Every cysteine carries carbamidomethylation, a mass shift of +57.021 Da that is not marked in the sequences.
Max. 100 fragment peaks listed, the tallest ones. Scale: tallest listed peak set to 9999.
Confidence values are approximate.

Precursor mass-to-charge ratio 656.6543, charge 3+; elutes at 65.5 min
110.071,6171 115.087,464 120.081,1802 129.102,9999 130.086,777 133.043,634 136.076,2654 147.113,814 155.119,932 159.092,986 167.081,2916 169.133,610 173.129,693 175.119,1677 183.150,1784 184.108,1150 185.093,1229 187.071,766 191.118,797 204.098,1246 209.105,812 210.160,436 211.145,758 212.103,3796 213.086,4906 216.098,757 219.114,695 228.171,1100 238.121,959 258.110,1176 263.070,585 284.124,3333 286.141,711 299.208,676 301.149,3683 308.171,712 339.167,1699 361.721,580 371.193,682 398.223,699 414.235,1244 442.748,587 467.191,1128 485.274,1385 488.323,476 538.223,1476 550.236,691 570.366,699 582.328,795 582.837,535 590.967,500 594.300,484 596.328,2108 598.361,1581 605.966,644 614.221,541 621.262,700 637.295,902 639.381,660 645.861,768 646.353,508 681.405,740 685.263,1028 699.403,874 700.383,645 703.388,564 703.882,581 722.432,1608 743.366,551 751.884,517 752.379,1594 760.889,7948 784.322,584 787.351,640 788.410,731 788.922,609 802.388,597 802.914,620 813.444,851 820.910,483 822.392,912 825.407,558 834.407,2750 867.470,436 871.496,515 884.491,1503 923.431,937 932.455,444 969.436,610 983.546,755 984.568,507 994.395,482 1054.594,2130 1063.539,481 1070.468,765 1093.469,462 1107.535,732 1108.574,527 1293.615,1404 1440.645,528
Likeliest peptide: KVADALTNAVAHVDDM(ox)PNA
ID confidence: 99%
Modifications: oxidation on M16
Elemental formula: C82H134N24O30S
Calculated monoisotopic mass: 1966.9418 Da
Matched intensity: 42%
Cleavages seen: 16 of 18
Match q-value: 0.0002
Protein match: Hemoglobin subunit alpha (HBA1, P69905)
Residues: 62-80
Neutral mass: 1966.941 Da
Order taken from the database: K1-V2, N18-A19
Fragment ions: y2 (204.098) | y3 (301.149) | b2 (228.171) | b3 (299.208) | b4 (414.235) | b5 (485.274) | b6 (598.361) | b7 (699.403) | b8 (813.444) | b9 (884.491) | b9++ (442.748) | b10 (983.546) | b11 (1054.594) | b12++ (596.328) | b13++ (645.861) | b14++ (703.388) | b15++ (760.889) | b16++ (834.407) | y2-NH3 (187.071) | y3-NH3 (284.124) | b2-H2O (210.160) | b2-NH3 (211.145) | b7-H2O (681.405) | b8-H2O++ (398.223) | b9-NH3 (867.470) | b15-H2O++ (751.884) | b15-NH3++ (752.379) | b16-H2O++ (825.407) | a6 (570.366) | internal ADA (258.110) | internal VAD (286.141) | internal VAH (308.171) | internal ADAL (371.193) | internal HVDD (467.191) | imm(H) (110.071)

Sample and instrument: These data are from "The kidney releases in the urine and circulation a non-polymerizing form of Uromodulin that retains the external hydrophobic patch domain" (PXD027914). This one is from Homo sapiens. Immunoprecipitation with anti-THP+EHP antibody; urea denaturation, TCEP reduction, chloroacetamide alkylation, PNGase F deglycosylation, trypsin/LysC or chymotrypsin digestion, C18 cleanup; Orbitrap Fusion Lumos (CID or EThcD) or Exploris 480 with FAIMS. Conditions of this sample: material: urine; method: Orbitrap Exploris 480, FAIMS 3 compensation voltages, 180 min gradient. Digestion: trypsin. Fragmentation: HCD.